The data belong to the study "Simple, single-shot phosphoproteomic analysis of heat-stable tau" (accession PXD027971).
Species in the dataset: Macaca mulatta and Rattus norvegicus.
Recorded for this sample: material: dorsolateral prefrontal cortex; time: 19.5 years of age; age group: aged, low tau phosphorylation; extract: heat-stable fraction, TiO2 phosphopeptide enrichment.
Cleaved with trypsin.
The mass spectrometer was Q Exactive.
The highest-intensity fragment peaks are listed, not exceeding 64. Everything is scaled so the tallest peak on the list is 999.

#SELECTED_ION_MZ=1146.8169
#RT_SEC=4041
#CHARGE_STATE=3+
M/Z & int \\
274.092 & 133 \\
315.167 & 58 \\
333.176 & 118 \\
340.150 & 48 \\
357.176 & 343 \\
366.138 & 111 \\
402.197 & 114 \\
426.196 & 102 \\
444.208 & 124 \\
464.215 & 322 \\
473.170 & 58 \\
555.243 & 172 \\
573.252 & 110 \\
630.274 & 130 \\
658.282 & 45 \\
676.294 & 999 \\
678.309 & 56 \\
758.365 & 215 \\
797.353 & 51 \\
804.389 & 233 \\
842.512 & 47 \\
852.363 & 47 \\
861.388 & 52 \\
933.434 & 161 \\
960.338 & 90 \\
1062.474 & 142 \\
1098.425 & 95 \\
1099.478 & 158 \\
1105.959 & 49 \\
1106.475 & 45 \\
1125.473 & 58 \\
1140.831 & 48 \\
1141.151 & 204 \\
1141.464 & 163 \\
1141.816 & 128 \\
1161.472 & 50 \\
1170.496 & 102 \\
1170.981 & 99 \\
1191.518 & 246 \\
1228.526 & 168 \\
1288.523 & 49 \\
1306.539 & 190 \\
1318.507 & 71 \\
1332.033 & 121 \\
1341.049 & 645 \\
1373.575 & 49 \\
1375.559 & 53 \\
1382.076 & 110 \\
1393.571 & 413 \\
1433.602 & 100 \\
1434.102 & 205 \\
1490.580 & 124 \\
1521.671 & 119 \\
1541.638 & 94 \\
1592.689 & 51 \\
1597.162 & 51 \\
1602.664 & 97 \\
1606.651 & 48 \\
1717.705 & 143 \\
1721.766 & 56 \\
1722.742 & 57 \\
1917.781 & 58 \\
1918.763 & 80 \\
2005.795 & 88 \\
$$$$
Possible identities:
#1 NLESEGKPEDEGSTEDEAKSDEEEKPDMEGK (prob. 0.99)
Intensity explained: 82% | Bond coverage: 20 of 30 | Measured neutral mass: 3437.429 Da
Peak labels:
315.167: y3-H2O
333.176: y3
340.150: b3-NH3
357.176: b3
402.197: internal SEGK
426.196: b4-H2O
444.208: b4
464.215: y4
473.170: internal PDME
555.243: b5-H2O
573.252: b5
630.274: b6
658.282: y6-H2O
676.294: y6
758.365: b7
804.389: y7
852.363: y15-H2O++
861.388: y15++
933.434: y8
1062.474: y9
1099.478: b10
1105.959: y20++
1140.831: precursor-H2O+++
1141.151: precursor-NH3+++
1161.472: y21-H2O++
1170.496: y21++
1191.518: y10
1228.526: b11
1288.523: y11-H2O
1306.539: y11
1332.033: y24-H2O++
1341.049: y24++
1373.575: b25-NH3++
1375.559: y12-H2O
1382.076: b25++
1393.571: y12
1433.602: y26++
1434.102: y26++ isotope
1521.671: y13
1541.638: y28++
1592.689: y14
1597.162: y29-H2O++
1602.664: b15
1717.705: b16
1721.766: y15
1917.781: b18